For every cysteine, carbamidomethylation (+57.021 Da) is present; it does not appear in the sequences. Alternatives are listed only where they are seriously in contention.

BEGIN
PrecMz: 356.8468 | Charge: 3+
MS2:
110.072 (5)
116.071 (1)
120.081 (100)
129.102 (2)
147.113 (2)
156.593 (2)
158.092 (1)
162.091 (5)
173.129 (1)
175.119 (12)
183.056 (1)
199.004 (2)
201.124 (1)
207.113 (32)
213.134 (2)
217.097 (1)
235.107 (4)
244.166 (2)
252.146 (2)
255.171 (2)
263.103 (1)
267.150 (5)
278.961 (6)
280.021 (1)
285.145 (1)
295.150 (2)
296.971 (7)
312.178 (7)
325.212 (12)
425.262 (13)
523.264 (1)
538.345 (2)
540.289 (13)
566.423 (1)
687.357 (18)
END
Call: FSFFDIHR, probability 0.99
PTMs: none; Theoretical neutral mass: 1067.5189 Da; Precursor mass error: -0.3 ppm; Cleavages seen: 6 of 7; Protein: Vacuolar protein sorting-associated protein 11 homolog (LOC118271823, A0A9R0D880); Position in protein: 9-16; Protein's organism: Spodoptera frugiperda
Labelled peaks: 110.072 Imm-H, 120.081 Imm-F, 156.593 y2 2+, 158.092 y1-NH3, 175.119 y1, 207.113 a2, 213.134 y3 2+, 217.097 b2-H2O, 235.107 b2, 263.103 internal FD, 295.150 y2-NH3, 312.178 y2, 425.262 y3, 523.264 y4-NH3, 540.289 y4, 687.357 y5

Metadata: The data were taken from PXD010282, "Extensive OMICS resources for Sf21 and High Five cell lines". Species listed for the study: Spodoptera frugiperda and Trichoplusia ni. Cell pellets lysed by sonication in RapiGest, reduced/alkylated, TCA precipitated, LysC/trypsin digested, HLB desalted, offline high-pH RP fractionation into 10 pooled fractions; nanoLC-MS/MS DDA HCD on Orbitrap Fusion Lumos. The sample: strain: Sf21; material: cells; extract: tryptic peptides, high pH reversed-phase prefractionated; method: MaxQuant Andromeda peak list, HCD FTMS. Proteins were subjected to digestion with trypsin. Fragments with a clear isotope pattern were recalculated as singly charged ions.